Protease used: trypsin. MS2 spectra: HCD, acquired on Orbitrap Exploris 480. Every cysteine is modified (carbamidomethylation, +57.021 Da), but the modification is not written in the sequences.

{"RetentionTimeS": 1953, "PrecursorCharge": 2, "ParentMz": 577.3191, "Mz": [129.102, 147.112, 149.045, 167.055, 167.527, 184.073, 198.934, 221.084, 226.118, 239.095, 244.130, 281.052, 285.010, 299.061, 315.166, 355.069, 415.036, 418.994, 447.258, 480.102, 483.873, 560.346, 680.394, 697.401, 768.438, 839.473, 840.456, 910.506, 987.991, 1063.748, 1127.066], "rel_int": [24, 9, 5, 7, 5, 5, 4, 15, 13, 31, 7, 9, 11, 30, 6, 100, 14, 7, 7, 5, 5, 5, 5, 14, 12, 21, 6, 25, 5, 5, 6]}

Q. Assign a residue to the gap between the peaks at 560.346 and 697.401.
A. The residue mass of histidine (H) is 137.059, which matches the gap of 137.055.

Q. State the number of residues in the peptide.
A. Length: 12 residues.

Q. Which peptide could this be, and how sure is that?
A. DKAAAHLTAGAK (confidence 0.99)

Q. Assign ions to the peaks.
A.
y1-H2O	129.10
y1	147.11
b2-H2O	226.12
b2	244.13
b3	315.17
y5	447.26
y6	560.35
y7	697.40
y8	768.44
y9	839.47
y10	910.51

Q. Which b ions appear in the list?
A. b2 and b3.

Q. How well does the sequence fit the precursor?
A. Error in ppm: -1.3 (calculated m/z 577.3198).

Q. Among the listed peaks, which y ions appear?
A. y1, y5, y6, y7, y8, y9 and y10.